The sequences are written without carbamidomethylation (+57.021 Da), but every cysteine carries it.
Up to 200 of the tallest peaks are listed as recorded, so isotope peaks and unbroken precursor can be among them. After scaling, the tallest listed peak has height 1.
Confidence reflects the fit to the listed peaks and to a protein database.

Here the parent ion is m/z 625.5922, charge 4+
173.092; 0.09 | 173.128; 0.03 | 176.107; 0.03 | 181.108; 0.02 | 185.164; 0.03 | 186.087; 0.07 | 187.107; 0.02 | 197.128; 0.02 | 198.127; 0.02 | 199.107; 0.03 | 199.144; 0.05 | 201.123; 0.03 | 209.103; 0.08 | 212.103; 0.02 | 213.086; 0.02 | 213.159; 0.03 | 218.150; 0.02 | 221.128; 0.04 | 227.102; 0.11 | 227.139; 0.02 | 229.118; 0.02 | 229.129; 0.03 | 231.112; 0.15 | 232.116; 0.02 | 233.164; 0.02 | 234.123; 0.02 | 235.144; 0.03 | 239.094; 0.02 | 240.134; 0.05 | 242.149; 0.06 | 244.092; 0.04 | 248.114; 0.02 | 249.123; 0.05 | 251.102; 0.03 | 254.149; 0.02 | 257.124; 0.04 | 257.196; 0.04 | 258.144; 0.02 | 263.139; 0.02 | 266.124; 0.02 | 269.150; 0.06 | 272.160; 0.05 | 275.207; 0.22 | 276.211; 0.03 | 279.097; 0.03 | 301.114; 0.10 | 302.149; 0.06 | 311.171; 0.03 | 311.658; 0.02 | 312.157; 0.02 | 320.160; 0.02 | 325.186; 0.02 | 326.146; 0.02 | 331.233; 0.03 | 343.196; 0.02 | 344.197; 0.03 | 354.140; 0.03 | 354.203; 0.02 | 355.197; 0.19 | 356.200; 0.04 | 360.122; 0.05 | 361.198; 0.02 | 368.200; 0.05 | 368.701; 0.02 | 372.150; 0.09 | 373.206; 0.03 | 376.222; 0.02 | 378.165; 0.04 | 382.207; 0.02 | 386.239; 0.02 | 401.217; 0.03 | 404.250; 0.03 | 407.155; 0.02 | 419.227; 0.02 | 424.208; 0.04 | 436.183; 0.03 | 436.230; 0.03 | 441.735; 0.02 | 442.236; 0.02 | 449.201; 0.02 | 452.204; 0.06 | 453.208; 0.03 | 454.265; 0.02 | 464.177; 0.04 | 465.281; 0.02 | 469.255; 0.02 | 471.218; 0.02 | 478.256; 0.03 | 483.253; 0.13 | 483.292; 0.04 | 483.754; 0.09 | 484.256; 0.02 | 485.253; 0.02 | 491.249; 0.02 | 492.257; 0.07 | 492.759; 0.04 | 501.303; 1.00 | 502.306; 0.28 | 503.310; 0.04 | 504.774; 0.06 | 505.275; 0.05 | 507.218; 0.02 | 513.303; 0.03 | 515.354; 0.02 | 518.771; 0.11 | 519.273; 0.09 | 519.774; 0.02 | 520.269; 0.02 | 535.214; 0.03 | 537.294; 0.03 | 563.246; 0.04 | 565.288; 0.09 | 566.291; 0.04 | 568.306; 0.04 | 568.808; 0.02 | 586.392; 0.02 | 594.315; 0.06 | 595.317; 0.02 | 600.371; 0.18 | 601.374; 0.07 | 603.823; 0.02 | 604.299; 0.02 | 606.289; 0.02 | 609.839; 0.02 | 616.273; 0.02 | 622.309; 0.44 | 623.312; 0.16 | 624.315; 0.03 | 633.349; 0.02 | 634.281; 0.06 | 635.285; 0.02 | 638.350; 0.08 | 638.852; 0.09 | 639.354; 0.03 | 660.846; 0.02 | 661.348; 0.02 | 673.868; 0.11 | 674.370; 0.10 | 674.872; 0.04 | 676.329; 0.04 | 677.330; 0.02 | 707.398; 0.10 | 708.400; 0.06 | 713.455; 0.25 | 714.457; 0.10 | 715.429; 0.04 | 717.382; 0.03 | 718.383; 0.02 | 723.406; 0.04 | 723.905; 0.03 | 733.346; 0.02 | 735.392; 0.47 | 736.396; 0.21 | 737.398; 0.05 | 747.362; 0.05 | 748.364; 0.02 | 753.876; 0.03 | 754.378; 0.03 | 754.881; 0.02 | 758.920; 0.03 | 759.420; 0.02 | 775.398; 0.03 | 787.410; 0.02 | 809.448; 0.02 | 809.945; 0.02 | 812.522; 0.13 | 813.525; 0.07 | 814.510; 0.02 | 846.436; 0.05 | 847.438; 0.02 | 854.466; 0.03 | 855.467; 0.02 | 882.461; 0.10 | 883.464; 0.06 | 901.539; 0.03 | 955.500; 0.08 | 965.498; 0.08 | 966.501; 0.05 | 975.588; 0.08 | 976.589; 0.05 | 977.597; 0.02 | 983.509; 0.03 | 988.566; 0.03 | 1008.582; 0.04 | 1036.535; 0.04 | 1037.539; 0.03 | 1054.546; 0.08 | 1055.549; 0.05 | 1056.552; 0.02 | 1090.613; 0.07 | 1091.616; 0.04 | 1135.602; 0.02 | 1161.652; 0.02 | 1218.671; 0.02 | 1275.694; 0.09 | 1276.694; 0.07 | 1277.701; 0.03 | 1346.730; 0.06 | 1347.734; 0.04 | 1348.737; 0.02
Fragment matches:
- y2, 275.207
- y3, 404.250
- y4, 501.303
- y5, 600.371
- y6, 713.455
- y7, 812.522
- y8, 975.588
- y9, 1090.613
- y10, 1161.652
- y11, 1218.671
- y11 2+, 609.839
- y12, 1275.694
- y12 2+, 638.350
- y13, 1346.730
- y13 2+, 673.868
- y14 2+, 723.406
- y15 2+, 758.920
- y16 2+, 809.448
- b2, 209.103
- b3, 266.124
- b4, 452.204
- b5, 565.288
- b6, 622.309
- b6 2+, 311.658
- b7, 735.392
- b7 2+, 368.200
- b8, 882.461
- b8 2+, 441.735
- b9, 983.509
- b9 2+, 492.257
- b10, 1054.546
- y2-H2O, 257.196
- y3-H2O, 386.239
- y4-H2O, 483.292
- y4-H2O 2+, 242.149
- y9-NH3 2+, 537.294
- b3-H2O, 248.114
- b6-H2O, 604.299
- b7-H2O, 717.382
- b9-H2O, 965.498
- b9-H2O 2+, 483.253
- b10-H2O, 1036.535
- b10-H2O 2+, 518.771
- b11-H2O, 1135.602
- b11-H2O 2+, 568.306
- b12-H2O 2+, 603.823
- b14-H2O 2+, 660.846
- b16-H2O 2+, 753.876
- a2, 181.108
- a4, 424.208
- a6, 594.315
- a7, 707.398
- a8, 854.466
- internal TA, 173.092
- internal VL-CO, 185.164
- internal AGG, 186.087
- internal VP, 197.128
- internal PE-CO, 199.107
- internal VL, 213.159
- internal FT-CO, 221.128
- internal PE, 227.102
- internal FT-H2O, 231.112
- internal YV-CO, 235.144
- internal EK-H2O, 240.134
- internal GAD, 244.092
- internal FT, 249.123
- internal DY-CO, 251.102
- internal TAV-H2O, 254.149
- internal AGGA, 257.124
- internal EK, 258.144
- internal YV, 263.139
- internal TAV, 272.160
- internal DY, 279.097
- internal GGAD, 301.114
- internal FTA-H2O, 302.149
- internal FTA, 320.160
- internal TAVA, 343.196
- internal PEK, 355.197
- internal YVL, 376.222
- internal DYV, 378.165
- internal GADY, 407.155
- internal GLFT, 419.227
- internal ADYV, 449.201
- internal VPEK, 454.265
- internal DYVL, 491.249
- internal FT-H2O 13C, 232.116
- y2 13C, 276.211
- b6 2+ 13C, 312.157
- internal PEK 13C, 356.200
- b7 2+ 13C, 368.701
- b8 2+ 13C, 442.236
- b4 13C, 453.208
- b9-H2O 2+ 13C, 483.754
- b9-H2O 2+ 13C2, 484.256
- b9 2+ 13C, 492.759
- y4 13C, 502.306
- y4 13C2, 503.310
- b10-H2O 2+ 13C, 519.273
- b10-H2O 2+ 13C2, 519.774
- b5 13C, 566.291
- b11-H2O 2+ 13C, 568.808
- a6 13C, 595.317
- y5 13C, 601.374
- b6 13C, 623.312
- b6 13C2, 624.315
- y12 2+ 13C, 638.852
- y12 2+ 13C2, 639.354
- b14-H2O 2+ 13C, 661.348
- y13 2+ 13C, 674.370
- y13 2+ 13C2, 674.872
- a7 13C, 708.400
- y6 13C, 714.457
- b7-H2O 13C, 718.383
- y14 2+ 13C, 723.905
- b7 13C, 736.396
- b7 13C2, 737.398
- b16-H2O 2+ 13C, 754.378
- b16-H2O 2+ 13C2, 754.881
- y15 2+ 13C, 759.420
- y16 2+ 13C, 809.945
- y7 13C, 813.525
- a8 13C, 855.467
- b8 13C, 883.464
- b9-H2O 13C, 966.501
- y8 13C, 976.589
- y8 13C2, 977.597
- b10-H2O 13C, 1037.539
- b10 13C, 1055.549
- b10 13C2, 1056.552
- y9 13C, 1091.616
- y12 13C, 1276.694
- y12 13C2, 1277.701
- y13 13C, 1347.734
- y13 13C2, 1348.737
Best candidate: HAGWLGLFTAVAGGADYVLVPEKK
Confidence: confident, 99%
Mods: none | Chemical formula: C118H179N29O31 | Monoisotopic mass: 2498.3322 Da | Error: +3.0 ppm | Cleavages seen: 21 of 23 | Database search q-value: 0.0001 | Precursor neutral mass: 2498.340 Da | Stretches of unproven order: H1-A2

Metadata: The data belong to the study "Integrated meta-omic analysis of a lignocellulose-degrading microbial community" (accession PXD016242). Sample details: organism: SEM1b microbial consortium (Ruminiclostridium thermocellum, Coprothermobacter proteolyticus, Methanothermobacter thermautotrophicus and others); material: cells from culture; medium: spruce cellulose medium; time: 13 h. The peptides come from proteins digested with trypsin. Precursors were fragmented using HCD; instrument: Q Exactive.